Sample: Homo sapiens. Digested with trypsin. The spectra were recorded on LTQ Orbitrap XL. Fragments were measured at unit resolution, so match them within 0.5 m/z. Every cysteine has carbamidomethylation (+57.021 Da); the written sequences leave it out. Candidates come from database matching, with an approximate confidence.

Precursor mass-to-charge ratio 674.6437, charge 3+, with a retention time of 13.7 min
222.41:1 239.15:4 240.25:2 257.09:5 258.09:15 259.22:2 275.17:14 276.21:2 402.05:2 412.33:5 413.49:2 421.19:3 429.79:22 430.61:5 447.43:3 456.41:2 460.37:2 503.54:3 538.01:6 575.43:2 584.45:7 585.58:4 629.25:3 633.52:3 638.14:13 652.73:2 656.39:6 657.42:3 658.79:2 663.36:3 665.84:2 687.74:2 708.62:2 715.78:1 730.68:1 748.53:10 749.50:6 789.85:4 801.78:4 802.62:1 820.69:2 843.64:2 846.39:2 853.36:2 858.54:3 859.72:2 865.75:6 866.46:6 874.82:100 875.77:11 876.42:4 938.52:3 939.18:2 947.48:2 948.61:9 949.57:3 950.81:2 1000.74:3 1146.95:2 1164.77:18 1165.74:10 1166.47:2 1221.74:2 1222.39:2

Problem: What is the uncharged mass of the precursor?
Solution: Computed: 2020.909 Da. Method: (m/z − 1.00728) × 3.

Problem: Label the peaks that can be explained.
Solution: b17++ = 874.82 | y8++ = 429.79 | b11 = 1164.77 | y2 = 275.17 | y12++ = 638.14 | b11 isotope = 1165.74 | b7 = 748.53 | b9 = 948.61 | b7 isotope = 749.50 | y10++ = 538.01 | y4 = 447.43 | y8 = 858.54 | b6 = 633.52 | b9 isotope = 949.57 | b18++ = 938.52 | y5 = 575.43 | b12 = 1221.74 | y8 isotope = 859.72

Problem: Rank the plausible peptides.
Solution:
1. GNFGTRDAETDGPEKGDQK, probability 0.99

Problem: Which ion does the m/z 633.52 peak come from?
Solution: The annotation at m/z 633.52 is b6, which stands for the first 6 residues (GNFGTR), charge 1+.

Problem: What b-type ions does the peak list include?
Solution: b6, b7, b9, b11, b12, b17 and b18.